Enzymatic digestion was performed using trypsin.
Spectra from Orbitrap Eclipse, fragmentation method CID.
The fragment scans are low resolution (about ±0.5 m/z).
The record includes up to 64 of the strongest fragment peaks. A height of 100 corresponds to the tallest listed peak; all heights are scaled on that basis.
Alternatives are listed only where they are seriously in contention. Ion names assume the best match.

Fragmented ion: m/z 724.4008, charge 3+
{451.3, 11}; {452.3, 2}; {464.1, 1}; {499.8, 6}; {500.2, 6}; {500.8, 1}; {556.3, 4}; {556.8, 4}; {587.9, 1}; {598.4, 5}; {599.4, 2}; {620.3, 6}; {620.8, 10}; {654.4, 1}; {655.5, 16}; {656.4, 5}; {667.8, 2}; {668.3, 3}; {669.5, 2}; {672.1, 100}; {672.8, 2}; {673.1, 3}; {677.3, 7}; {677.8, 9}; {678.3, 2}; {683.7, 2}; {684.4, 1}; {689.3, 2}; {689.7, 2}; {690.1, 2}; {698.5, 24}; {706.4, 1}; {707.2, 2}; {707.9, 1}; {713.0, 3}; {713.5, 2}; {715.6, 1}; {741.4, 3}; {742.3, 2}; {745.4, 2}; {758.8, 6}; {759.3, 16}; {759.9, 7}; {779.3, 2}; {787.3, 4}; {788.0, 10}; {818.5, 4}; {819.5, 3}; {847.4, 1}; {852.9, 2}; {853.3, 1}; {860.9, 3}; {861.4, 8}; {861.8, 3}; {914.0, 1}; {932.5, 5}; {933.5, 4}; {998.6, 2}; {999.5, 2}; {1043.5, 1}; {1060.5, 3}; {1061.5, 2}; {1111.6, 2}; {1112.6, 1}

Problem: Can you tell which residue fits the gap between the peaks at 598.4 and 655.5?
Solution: Observed difference: 57.1. Matching residue: glycine (G). Residue mass: 57.0.

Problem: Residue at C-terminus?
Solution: It is lysine (K).

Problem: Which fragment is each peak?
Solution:
m/z 655.5: y3+
m/z 759.3: b10++
m/z 451.3: y1+
m/z 620.8: b8++
m/z 677.8: b9++
m/z 861.4: b12++
m/z 499.8: b6++
m/z 656.4: y3+ isotope
m/z 598.4: y2+
m/z 932.5: y5+
m/z 818.5: y4+
m/z 556.3: b7++
m/z 787.3: b11++
m/z 1060.5: y6+
m/z 819.5: y4+ isotope
m/z 741.4: b4+
m/z 713.5: a4+
m/z 452.3: y1+ isotope
m/z 599.4: y2+ isotope
m/z 742.3: b4+ isotope
m/z 1061.5: y6+ isotope

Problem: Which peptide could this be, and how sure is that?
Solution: {"(+304.21)-EHAVWALQNYGFK(+304.21)": 0.99}

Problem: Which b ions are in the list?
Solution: b4, b6, b7, b8, b9, b10, b11 and b12.

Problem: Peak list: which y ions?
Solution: y1, y2, y3, y4, y5 and y6.

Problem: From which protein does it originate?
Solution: 3-isopropylmalate dehydratase small subunit (leuD, A0A291QGB7), residues 78 to 90.

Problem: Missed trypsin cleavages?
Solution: No.